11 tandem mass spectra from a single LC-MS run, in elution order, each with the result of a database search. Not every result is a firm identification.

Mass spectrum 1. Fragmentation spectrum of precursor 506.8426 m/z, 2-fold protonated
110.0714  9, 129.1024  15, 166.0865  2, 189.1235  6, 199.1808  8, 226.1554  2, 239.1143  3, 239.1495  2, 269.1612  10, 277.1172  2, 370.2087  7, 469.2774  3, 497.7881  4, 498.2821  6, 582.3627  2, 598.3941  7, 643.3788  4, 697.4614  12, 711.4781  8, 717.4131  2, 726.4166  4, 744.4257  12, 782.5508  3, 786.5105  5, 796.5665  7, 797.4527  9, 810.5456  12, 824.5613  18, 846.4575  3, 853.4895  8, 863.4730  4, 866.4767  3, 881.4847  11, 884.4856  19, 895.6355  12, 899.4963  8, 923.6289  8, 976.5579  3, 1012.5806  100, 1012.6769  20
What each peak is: y2 (189.1235); y7 (786.5105); b6 (711.4781); b7 (824.5613); b8 (923.6289); a2 (199.1808); a7 (796.5665); a8 (895.6355); p (1012.6769)
Best match: ILKKEVIVA, probability 85%
Intensity explained: 24%

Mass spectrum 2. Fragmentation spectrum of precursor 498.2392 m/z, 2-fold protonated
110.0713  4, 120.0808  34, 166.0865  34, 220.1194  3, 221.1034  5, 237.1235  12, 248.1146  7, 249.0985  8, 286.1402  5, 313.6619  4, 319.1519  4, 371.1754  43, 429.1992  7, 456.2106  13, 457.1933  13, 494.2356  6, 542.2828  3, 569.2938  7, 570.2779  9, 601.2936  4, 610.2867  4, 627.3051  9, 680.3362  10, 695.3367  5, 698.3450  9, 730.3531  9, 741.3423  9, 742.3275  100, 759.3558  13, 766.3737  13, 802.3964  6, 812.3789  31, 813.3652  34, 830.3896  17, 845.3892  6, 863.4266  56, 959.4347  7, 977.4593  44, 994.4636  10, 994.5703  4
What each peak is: y1 (166.0865); y2 (237.1235); y7 (730.3531); b7 (759.3558); b8 (830.3896); b2-H2O (248.1146); b2-NH3 (249.0985); b3-H2O (319.1519); b4-H2O (456.2106); b4-NH3 (457.1933); b5-H2O (569.2938); b5-NH3 (570.2779); b6-NH3 (627.3051); b6-H2O++ (313.6619); b7-H2O (741.3423); b7-NH3 (742.3275); b7-H2O++ (371.1754); b8-H2O (812.3789); b8-NH3 (813.3652); a8 (802.3964); internal-LGD (286.1402); immonium H (110.0713); immonium F (120.0808)
Best match: QHAHLGDAF, probability 90%
Intensity explained: 68%

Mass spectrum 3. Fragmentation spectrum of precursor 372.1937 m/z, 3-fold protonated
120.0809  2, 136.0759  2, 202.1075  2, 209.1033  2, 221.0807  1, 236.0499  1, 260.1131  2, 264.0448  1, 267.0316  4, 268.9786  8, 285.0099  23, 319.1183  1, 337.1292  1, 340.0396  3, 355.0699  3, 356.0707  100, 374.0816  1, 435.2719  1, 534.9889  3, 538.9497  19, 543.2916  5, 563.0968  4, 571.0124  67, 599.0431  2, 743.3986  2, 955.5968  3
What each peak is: y3 (435.2719); b2 (209.1033); immonium F (120.0809)
Best match: AHEENVRFI, probability 85%
Intensity explained: 2%

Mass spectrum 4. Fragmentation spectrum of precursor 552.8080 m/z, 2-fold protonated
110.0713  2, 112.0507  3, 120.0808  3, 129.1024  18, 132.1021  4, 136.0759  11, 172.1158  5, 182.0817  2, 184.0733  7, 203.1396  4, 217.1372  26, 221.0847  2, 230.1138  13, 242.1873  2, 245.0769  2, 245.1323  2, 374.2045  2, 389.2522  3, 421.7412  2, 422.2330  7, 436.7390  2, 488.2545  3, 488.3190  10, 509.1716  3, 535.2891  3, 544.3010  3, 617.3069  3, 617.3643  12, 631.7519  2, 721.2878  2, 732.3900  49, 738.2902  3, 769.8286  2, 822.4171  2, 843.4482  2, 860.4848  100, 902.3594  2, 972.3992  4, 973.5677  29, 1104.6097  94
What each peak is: y1 (132.1021); y3 (389.2522); y4 (488.3190); y5 (617.3643); y6 (732.3900); y7 (860.4848); y8 (973.5677); b2 (245.1323); b4 (488.2545); b7++ (436.7390); y7-NH3 (843.4482); y7-H2O++ (421.7412); y7-NH3++ (422.2330); a2 (217.1372); p-NH3++ (544.3010); p (1104.6097); internal-LK (242.1873); internal-DE (245.0769)
Best match: MLKDEVRTL, probability 99%
Intensity explained: 78%

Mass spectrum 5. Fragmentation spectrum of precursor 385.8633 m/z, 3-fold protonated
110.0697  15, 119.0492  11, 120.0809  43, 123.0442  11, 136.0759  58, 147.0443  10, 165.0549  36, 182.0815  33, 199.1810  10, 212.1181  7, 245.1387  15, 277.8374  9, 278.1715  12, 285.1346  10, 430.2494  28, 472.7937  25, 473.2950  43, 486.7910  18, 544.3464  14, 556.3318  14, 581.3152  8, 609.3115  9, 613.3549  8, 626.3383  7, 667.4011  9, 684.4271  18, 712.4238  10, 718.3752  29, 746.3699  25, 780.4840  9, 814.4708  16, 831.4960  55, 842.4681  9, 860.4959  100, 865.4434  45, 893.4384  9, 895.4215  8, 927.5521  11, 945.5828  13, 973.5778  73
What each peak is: b2 (285.1346); b7 (893.4384); a7 (865.4434); immonium H (110.0697); immonium F (120.0809)
Best match: FHIRDSHML, probability 80%

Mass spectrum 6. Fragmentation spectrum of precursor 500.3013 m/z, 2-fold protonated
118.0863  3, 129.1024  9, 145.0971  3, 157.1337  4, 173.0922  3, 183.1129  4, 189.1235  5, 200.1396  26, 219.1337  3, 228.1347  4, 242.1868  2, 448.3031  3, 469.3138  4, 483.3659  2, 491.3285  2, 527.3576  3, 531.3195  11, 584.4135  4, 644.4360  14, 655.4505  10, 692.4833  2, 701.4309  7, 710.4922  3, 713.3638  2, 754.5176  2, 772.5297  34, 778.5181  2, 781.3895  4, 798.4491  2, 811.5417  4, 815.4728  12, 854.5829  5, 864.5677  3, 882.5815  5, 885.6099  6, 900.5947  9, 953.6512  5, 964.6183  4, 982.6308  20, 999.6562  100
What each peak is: y1 (118.0863); y5 (531.3195); y7 (701.4309); y8 (815.4728); y8-NH3 (798.4491); a2 (157.1337)
Best match: ALNGLSVARV, probability 90%
Intensity explained: 11%
Likely interfering peptide: NLKLKLTAV/2 at m/z 500.33, with y2 (189.1235); b2 (228.1347); b4 (469.3138); y6 (644.4360); b6 (710.4922); y7 (772.5297); b7 (811.5417); b8 (882.5815); y8 (885.6099)

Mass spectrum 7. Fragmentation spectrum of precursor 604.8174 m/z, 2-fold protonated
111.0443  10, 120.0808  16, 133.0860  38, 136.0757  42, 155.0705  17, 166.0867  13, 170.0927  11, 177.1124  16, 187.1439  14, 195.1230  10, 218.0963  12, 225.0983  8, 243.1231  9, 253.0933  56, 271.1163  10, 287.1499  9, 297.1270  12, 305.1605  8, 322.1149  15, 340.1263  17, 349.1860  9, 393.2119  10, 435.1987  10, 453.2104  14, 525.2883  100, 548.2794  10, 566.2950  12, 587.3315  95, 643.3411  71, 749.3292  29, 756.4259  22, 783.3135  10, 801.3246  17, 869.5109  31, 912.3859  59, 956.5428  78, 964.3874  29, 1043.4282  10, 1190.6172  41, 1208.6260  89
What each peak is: y5 (643.3411); y6 (756.4259); y7 (869.5109); y8 (956.5428); b2 (253.0933); b3 (340.1263); b4 (453.2104); b5 (566.2950); b3-H2O (322.1149); b4-H2O (435.1987); b5-H2O (548.2794); a2 (225.0983); p (1208.6260)
Best match: DHSLIPEERL, probability 90%
Intensity explained: 40%

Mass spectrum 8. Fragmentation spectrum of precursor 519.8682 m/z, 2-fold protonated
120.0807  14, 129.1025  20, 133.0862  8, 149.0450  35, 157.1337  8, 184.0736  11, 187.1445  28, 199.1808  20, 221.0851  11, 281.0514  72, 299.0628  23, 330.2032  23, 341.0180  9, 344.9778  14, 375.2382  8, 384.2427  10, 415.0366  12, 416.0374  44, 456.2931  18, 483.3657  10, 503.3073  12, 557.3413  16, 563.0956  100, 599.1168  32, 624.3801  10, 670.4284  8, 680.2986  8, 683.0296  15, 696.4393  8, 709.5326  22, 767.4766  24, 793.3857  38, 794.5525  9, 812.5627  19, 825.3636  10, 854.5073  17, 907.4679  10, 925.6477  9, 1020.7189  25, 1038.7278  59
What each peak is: y3 (330.2032); y7 (812.5627); y8 (925.6477); b4 (483.3657); b6 (709.5326); y7-H2O (794.5525); a2 (199.1808); p (1038.7278)
Best match: ILKKIIPTL, probability 90%
Intensity explained: 20%

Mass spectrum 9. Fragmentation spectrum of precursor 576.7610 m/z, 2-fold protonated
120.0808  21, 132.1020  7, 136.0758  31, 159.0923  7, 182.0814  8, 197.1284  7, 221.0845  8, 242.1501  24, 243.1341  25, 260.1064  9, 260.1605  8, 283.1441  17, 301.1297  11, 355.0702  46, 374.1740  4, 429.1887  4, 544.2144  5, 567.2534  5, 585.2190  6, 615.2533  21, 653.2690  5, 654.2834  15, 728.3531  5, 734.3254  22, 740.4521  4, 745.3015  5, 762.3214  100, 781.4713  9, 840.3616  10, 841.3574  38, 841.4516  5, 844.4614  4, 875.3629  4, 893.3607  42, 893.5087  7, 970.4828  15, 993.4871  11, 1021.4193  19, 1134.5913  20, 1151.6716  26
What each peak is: y1 (132.1020); y2 (260.1605); b2 (301.1297); b3 (429.1887); b4 (544.2144); b5 (615.2533); b6 (762.3214); b7 (893.3607); b8 (1021.4193); y2-H2O (242.1501); y2-NH3 (243.1341); y3-NH3 (374.1740); b6-NH3 (745.3015); a6 (734.3254); internal-MQ (260.1064); immonium F (120.0808); immonium Y (136.0758)
Best match: YHQDAFMQL, probability 99%
Intensity explained: 56%

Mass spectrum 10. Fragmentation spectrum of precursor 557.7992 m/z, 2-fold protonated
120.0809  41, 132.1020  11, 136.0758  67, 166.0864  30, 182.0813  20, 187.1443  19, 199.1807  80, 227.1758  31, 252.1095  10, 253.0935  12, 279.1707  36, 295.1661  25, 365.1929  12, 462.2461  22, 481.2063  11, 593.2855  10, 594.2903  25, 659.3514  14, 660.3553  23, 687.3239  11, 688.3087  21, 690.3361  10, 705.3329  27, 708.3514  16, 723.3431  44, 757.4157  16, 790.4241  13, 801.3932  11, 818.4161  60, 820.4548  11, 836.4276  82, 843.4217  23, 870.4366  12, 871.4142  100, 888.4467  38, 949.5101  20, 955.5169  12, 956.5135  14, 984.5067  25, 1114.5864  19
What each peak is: y1 (132.1020); y2 (279.1707); b2 (253.0935); b4 (481.2063); b5 (594.2903); b7 (836.4276); b7-H2O (818.4161); p (1114.5864); immonium F (120.0809)
Best match: DHDLLKNFI, probability 98%
Intensity explained: 28%

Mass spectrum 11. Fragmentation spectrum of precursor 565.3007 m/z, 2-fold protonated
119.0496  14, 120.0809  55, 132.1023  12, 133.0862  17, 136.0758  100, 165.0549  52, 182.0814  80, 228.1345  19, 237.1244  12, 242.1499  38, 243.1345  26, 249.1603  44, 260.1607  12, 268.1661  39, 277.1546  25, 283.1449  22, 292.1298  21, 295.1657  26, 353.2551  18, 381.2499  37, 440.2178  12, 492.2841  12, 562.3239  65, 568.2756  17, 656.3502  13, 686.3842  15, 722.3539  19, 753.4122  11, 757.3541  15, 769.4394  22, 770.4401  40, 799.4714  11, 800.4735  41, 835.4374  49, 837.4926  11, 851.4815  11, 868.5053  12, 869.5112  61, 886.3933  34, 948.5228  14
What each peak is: y1 (182.0814); y2 (295.1657); y5 (562.3239); b2 (277.1546); b3 (440.2178); b4 (568.2756); b6 (722.3539); b7 (835.4374); b8 (948.5228); a2 (249.1603); internal-PGL (268.1661); internal-PGLL (381.2499); immonium Y (136.0758)
Best match: LYYQPGLLY, probability 99%
Intensity explained: 46%

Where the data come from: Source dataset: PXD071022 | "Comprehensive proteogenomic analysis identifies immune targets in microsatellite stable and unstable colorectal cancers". Sample origin: Homo sapiens. HLA class I immunopeptidomics of primary colorectal tumours was combined with matched RNA-seq. The aim was to find tumour-associated and aberrantly expressed tumour-specific antigens, and to test whether microsatellite-stable tumours are antigen poor compared with microsatellite-unstable ones. Each tumour gave one immunoprecipitation, injected twice. Experimental condition: material: primary tumor tissue (colon); clinical group: colorectal adenocarcinoma; extract: HLA class I peptides (W6/32 immunoprecipitation). Peptides analyzed as is, no protease digest. The instrument used was Orbitrap Ascend.